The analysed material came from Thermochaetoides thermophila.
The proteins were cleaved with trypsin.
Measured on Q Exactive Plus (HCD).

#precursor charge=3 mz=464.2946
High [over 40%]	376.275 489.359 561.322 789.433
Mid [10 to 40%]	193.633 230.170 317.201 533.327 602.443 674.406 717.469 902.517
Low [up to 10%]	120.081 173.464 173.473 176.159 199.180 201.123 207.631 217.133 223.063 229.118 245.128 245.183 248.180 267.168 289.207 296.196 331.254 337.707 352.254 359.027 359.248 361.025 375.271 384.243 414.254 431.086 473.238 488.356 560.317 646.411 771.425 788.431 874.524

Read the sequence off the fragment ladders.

For the precursor at m/z 464.2946 in charge state 3+, the neutral mass is 1389.862 Da.

Stepping through the y ions from the C-terminus, beginning from water plus a proton (19.018):
y1 376.275: +357.257 = K(+229.16)
y2 489.359: +113.084 = L/I
y3 602.443: +113.084 = L/I
y4 717.469: +115.026 = D
Difference between MH+ and the last y ion: 673.40 = a gap, not read here

b fragments, read from the N-terminus, starting with one proton (1.007):
b1 317.201: +316.194 = S with the terminal +229.16
b2 414.254: +97.053 = P
b3 561.322: +147.068 = F
b4 674.406: +113.084 = L/I
b5 789.433: +115.027 = D
b6 902.517: +113.084 = L/I
The last b ion falls 470.34 short of MH+ minus water, which corresponds to possibly K(+229.16) + L/I (order not shown)

Matched peptide: [+229.1629]-SPFLDLLK[+229.1629]. Calculated mass: 1389.864 Da. These steps cannot tell L from I.

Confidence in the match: 99%
Labelled peaks: 120.081: F immonium, 201.123: LD-CO internal, 217.133: PF-CO internal, 229.118: LD internal, 230.170: tag ion, 245.128: PF internal, 245.183: y2²⁺, 289.207: a1, 317.201: b1, 359.248: y1-NH3, 376.275: y1, 414.254: b2, 473.238: PFLD internal, 489.359: y2, 533.327: a3, 561.322: b3, 602.443: y3, 646.411: a4, 674.406: b4, 717.469: y4, 771.425: b5-H2O, 789.433: b5, 874.524: a6, 902.517: b6